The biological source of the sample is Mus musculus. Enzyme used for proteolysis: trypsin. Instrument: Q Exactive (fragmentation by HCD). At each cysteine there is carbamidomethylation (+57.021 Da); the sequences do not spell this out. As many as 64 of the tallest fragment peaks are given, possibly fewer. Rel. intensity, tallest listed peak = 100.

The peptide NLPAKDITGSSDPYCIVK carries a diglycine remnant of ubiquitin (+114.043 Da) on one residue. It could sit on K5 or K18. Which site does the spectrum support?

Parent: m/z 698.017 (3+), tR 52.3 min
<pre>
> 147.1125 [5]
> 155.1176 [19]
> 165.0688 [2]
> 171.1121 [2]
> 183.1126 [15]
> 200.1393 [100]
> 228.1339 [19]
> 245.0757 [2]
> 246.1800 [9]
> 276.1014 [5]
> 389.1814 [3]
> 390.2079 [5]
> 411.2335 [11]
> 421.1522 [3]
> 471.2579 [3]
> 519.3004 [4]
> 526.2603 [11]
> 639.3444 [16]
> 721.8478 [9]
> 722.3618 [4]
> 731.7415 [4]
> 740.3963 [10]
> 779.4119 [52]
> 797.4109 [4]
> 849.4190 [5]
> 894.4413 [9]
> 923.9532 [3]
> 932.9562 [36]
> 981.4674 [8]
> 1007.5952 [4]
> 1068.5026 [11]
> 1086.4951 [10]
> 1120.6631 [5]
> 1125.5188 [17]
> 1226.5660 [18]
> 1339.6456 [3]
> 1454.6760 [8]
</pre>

Judged by y(6) at 779.4119, y(10) at 1125.5188 and y(11) at 1226.5660, the fit is to K5 and not to K18. The residue carrying it is K5: NLPAK(+114.04)DITGSSDPYCIVK.

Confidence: near certain, 99%
Fragment annotation:
200.14  a(2)
779.41  y(6)
932.96  y(16)++
228.13  b(2)
1226.57  y(11)
1125.52  y(10)
639.34  internal PAK(+114.04)DI
1068.50  y(9)
526.26  internal PAK(+114.04)D
411.23  internal PAK(+114.04)
740.40  internal PAK(+114.04)DIT
894.44  y(7)
246.18  y(2)
981.47  y(8)
1454.68  y(13)
390.21  y(6)++
147.11  y(1)
519.30  y(4)
421.15  internal PYC
1339.65  y(12)
471.26  internal K(+114.04)DI